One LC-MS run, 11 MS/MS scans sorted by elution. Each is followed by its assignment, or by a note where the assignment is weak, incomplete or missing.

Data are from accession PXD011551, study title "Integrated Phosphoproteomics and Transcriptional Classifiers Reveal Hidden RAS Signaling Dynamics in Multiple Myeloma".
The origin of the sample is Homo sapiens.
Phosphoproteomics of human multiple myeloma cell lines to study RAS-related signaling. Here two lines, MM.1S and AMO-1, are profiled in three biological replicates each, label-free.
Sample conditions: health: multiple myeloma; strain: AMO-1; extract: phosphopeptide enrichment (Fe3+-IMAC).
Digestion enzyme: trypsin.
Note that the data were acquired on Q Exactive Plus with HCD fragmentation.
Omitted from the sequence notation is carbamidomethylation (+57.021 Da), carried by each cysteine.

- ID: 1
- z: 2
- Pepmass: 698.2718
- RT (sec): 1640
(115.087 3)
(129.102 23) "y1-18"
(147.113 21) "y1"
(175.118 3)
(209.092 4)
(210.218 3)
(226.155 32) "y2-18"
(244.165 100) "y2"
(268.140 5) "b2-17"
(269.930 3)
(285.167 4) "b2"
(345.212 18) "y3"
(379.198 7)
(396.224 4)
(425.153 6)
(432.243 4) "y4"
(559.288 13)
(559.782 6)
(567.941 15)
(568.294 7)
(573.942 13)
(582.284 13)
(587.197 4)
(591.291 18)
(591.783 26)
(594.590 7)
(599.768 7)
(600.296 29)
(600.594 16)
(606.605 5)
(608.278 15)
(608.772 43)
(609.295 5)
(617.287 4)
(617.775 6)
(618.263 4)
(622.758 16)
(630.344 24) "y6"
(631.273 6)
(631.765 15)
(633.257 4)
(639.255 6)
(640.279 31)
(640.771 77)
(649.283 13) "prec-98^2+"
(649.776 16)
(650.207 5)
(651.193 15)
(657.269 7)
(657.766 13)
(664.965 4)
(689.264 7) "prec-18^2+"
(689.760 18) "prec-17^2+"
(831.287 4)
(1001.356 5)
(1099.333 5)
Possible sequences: {"QRS(+79.97)M(+15.99)S(+79.97)PTSTPK": "fairly confident"}
Modifications: phosphorylation on S3, oxidation on M4 and phosphorylation on S5; Calculated monoisotopic mass: 1394.5302 Da; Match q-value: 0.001; Source protein: Pre-mRNA cleavage complex 2 protein Pcf11 (PCF11, O94913)

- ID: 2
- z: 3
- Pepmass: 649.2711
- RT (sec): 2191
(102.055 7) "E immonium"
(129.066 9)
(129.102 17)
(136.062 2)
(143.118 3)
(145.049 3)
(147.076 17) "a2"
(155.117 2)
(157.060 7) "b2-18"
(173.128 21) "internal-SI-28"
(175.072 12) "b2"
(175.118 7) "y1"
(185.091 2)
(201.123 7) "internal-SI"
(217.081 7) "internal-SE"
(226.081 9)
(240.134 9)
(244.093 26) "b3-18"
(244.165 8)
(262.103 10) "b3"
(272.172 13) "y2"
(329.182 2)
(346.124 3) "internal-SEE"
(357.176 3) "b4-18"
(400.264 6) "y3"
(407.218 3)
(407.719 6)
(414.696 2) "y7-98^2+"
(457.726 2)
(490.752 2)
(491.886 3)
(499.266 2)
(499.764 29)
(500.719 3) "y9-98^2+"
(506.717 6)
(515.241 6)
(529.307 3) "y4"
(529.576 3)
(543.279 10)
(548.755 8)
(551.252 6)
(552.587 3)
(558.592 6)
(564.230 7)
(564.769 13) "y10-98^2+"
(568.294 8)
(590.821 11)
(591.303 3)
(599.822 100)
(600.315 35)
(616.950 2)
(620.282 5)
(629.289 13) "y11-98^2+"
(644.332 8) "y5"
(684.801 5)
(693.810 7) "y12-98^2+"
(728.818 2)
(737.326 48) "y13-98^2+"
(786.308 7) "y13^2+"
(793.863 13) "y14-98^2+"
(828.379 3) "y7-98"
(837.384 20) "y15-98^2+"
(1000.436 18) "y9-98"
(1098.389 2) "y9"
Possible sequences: {"SSSISEEKGDS(+79.97)DDEKPR": "confident"}
Modifications: phosphorylation on S11; Calculated monoisotopic mass: 1944.7950 Da; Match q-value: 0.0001; Source protein: Apoptotic chromatin condensation inducer in the nucleus (ACIN1, Q9UKV3)

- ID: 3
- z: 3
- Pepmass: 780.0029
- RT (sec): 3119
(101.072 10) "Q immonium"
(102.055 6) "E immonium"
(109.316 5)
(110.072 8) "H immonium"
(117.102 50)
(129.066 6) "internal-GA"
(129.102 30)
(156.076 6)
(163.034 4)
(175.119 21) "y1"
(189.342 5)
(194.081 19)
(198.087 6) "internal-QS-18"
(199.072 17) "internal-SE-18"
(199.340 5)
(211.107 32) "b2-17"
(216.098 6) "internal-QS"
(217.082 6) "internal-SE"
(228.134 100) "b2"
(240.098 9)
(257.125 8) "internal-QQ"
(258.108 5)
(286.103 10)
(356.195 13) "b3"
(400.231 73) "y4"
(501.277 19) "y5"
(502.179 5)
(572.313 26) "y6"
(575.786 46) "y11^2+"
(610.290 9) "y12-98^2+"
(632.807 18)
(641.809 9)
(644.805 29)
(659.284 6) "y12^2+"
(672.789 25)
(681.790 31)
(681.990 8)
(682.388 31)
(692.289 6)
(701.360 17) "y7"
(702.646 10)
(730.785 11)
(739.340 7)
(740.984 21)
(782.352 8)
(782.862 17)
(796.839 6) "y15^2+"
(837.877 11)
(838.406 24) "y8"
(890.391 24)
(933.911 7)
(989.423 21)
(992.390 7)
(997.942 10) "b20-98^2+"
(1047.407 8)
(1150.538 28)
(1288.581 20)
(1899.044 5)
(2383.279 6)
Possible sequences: {"VQQSSESSTSS(+79.97)PSQHEATPGAR": "fairly confident"}
Modifications: phosphorylation on S11; Calculated monoisotopic mass: 2336.9870 Da; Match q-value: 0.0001

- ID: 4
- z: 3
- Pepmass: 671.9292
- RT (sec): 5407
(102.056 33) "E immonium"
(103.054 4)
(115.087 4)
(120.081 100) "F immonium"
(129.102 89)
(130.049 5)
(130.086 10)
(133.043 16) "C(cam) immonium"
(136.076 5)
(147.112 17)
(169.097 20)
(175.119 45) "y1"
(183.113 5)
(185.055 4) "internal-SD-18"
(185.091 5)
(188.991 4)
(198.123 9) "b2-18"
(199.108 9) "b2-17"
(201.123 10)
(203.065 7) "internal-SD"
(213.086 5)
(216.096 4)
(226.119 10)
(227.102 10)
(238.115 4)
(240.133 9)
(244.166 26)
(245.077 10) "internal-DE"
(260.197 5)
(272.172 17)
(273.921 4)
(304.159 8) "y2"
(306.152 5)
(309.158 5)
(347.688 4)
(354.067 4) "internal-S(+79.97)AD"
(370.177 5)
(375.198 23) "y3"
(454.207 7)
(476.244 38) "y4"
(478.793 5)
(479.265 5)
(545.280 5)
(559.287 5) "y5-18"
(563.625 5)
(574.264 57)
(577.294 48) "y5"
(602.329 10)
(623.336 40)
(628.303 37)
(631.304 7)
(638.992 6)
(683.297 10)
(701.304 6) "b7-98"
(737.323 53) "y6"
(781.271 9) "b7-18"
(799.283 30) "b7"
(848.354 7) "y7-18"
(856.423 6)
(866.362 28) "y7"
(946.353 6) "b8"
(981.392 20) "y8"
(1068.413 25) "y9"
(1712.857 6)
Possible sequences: {"KSS(+79.97)ADTEFSDECTTAER": "tentative", "KS(+79.97)SADTEFSDECTTAER": "doubtful", "KSSADT(+79.97)EFSDECTTAER": "doubtful"}
Source protein: 3'-5' RNA helicase YTHDC2 (YTHDC2, Q9H6S0)

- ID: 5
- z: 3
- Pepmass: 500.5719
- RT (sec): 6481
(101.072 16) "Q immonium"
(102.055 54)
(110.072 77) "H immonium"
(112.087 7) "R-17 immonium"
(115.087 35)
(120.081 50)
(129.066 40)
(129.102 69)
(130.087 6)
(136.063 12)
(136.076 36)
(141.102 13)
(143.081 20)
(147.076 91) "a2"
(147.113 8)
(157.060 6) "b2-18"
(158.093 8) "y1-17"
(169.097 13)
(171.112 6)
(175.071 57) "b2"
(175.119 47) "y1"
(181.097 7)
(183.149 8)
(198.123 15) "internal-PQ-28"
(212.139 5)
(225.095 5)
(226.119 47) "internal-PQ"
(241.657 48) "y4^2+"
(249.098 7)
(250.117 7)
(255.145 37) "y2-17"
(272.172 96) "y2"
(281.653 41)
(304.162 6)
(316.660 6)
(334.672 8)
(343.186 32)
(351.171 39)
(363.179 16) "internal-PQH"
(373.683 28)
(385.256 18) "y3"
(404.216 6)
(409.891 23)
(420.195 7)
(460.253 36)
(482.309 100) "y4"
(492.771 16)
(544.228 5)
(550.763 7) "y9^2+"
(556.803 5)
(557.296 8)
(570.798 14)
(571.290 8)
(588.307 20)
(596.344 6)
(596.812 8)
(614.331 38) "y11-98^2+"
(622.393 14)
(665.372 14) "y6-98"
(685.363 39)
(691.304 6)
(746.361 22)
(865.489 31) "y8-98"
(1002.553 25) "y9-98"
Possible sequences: {"SSPQHSLS(+79.97)NPLPR": "fairly confident", "SSPQHS(+79.97)LSNPLPR": "doubtful"}
Modifications: phosphorylation on S8; Calculated monoisotopic mass: 1498.6930 Da; Source protein: Serine/threonine-protein kinase tousled-like 2 (TLK2, Q86UE8)

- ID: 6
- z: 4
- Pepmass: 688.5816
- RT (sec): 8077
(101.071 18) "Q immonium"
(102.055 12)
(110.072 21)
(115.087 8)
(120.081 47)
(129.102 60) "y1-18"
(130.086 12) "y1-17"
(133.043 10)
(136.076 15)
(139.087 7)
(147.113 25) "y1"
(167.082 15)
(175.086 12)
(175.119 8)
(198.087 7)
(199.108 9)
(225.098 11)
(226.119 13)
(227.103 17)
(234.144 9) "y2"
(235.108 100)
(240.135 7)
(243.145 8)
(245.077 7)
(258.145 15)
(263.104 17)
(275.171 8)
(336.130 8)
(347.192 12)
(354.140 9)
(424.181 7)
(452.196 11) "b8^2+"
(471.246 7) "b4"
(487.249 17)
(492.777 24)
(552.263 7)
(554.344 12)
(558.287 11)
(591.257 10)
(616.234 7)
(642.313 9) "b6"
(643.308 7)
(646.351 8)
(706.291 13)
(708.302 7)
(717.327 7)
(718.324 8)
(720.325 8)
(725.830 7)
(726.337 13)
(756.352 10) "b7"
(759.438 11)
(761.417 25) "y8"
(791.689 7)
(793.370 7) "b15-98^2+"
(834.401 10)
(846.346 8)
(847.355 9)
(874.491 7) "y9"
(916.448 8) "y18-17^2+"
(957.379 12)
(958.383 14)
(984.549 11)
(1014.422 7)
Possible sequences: {"RGAWGNNM(+15.99)NSGLNKS(+79.97)PPLGGAQTISK": "leaning", "RGAWGNNM(+15.99)NS(+79.97)GLNKSPPLGGAQTISK": "doubtful"}
Source protein: Friend leukemia integration 1 transcription factor (FLI1, Q01543)

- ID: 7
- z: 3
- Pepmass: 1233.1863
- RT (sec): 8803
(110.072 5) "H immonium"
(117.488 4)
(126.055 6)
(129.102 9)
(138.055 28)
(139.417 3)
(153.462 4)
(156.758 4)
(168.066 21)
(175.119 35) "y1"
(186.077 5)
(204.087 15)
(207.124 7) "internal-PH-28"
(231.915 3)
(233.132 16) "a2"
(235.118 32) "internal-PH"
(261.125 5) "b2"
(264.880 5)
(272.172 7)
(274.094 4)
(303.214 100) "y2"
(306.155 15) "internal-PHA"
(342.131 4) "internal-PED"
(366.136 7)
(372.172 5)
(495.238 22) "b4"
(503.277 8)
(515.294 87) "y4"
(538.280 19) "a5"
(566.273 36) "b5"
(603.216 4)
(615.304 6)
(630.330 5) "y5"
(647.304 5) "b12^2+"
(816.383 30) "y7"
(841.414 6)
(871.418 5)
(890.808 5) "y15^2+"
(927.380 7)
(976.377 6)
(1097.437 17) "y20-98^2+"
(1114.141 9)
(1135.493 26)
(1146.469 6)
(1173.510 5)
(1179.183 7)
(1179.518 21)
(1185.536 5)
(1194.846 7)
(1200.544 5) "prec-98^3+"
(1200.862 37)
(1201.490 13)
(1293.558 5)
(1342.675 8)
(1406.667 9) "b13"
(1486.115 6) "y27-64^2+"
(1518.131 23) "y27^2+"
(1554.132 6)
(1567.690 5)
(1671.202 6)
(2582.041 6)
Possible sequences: {"M(+15.99)LPHAPGVQM(+15.99)QAIPEDAVHEDS(+79.97)GDEDGEDPDKR": "fairly confident"}
Modifications: oxidation on M1, oxidation on M10 and phosphorylation on S22; Calculated monoisotopic mass: 3696.5346 Da; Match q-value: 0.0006; Source protein: Histone deacetylase 2 (HDAC2, Q92769)

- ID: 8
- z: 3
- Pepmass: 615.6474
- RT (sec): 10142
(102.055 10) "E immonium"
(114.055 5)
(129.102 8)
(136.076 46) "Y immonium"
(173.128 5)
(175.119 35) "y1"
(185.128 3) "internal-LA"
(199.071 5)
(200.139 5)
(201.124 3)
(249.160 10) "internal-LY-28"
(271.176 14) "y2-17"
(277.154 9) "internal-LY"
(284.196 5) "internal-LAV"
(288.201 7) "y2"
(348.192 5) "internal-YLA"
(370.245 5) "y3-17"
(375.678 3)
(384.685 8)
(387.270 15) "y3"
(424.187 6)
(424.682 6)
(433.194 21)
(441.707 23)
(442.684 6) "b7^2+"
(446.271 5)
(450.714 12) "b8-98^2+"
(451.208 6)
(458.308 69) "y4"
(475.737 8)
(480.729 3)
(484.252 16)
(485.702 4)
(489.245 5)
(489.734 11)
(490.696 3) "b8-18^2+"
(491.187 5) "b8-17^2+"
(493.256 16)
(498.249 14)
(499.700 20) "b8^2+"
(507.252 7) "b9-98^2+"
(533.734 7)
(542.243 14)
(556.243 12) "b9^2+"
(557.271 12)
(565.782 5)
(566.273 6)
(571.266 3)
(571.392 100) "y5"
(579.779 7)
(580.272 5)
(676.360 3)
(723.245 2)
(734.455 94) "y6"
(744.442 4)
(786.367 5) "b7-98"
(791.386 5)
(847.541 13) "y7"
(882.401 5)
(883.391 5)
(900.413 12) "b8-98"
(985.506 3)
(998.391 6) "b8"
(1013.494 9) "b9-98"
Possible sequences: {"KRTS(+79.97)SEDNLYLAVLR": "tentative", "KRTSS(+79.97)EDNLYLAVLR": "doubtful", "KRT(+79.97)SSEDNLYLAVLR": "doubtful"}
Source protein: Isoform 4 of Plectin (PLEC, Q15149-4)

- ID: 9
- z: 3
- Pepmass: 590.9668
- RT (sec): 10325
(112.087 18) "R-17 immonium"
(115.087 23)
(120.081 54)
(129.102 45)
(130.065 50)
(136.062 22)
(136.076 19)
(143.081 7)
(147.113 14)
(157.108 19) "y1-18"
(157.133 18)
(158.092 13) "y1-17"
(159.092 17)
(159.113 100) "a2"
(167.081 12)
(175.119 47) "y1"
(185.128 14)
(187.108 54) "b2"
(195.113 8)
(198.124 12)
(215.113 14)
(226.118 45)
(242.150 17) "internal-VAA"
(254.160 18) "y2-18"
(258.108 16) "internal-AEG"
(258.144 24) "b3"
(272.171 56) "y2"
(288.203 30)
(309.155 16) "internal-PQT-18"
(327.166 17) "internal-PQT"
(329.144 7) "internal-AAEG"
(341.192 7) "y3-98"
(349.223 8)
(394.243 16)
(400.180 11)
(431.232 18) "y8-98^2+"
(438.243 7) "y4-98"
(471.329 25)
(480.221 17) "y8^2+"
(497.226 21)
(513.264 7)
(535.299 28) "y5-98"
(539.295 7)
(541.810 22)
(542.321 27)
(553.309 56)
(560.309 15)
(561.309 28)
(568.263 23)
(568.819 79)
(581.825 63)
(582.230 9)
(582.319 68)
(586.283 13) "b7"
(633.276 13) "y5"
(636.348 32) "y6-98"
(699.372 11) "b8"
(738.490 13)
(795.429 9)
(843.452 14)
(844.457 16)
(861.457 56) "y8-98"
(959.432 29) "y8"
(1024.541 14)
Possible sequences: {"SVAAEGALLPQTPPS(+79.97)PR": "fairly confident", "SVAAEGALLPQT(+79.97)PPSPR": "doubtful"}
Modifications: phosphorylation on S15; Calculated monoisotopic mass: 1769.8713 Da; Source protein: Ras-specific guanine nucleotide-releasing factor RalGPS2 (RALGPS2, Q86X27)

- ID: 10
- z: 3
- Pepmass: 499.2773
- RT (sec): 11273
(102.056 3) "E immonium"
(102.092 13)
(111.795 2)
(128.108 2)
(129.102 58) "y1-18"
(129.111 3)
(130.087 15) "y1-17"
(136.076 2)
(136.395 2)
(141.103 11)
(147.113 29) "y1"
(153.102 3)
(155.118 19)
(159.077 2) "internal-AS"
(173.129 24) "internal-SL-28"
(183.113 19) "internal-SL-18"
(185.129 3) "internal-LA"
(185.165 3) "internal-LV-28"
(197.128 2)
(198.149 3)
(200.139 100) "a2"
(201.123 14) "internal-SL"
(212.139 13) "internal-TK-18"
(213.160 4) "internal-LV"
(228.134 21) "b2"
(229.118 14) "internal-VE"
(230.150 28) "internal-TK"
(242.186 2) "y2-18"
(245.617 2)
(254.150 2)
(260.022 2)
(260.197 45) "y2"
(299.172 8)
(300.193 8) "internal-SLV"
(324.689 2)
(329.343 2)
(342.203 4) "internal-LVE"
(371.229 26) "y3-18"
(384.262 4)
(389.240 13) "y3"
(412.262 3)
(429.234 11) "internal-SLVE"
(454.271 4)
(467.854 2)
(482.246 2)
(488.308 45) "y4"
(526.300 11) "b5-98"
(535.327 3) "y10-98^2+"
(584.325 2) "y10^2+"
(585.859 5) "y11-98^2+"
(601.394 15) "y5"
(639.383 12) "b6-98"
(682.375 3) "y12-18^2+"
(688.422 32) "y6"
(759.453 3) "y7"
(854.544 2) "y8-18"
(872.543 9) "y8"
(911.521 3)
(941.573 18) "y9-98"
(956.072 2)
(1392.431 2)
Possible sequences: {"NITKS(+79.97)LASLVEIK": "confident"}
Modifications: phosphorylation on S5; Calculated monoisotopic mass: 1494.8059 Da; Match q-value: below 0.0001; Source protein: Kinesin-like protein KIF21B (KIF21B, O75037)

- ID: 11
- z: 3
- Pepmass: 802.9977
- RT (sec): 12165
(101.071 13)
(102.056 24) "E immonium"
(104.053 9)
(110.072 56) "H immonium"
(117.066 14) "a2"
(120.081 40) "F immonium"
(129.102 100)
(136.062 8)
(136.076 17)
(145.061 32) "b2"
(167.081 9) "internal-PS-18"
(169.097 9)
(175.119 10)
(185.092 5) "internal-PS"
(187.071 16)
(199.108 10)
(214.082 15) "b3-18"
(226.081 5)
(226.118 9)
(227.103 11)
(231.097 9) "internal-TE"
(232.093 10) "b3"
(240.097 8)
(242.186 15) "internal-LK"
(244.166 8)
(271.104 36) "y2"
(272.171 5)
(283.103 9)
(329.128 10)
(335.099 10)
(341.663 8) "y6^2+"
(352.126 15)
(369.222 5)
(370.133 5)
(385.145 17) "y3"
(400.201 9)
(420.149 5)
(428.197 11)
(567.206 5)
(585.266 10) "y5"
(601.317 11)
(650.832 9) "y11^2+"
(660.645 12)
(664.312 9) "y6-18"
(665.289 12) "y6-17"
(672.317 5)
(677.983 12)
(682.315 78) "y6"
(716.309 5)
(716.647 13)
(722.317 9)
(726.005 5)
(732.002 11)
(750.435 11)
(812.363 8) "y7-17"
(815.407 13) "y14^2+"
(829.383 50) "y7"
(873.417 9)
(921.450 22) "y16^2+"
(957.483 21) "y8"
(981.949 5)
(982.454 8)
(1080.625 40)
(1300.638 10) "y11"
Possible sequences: {"SGSS(+79.97)S(+79.97)PDSEITELKFPSINHD": "tentative", "SGS(+79.97)SS(+79.97)PDSEITELKFPSINHD": "doubtful", "SGS(+79.97)S(+79.97)SPDSEITELKFPSINHD": "doubtful"}
Source protein: CTP synthase 1 (CTPS1, P17812)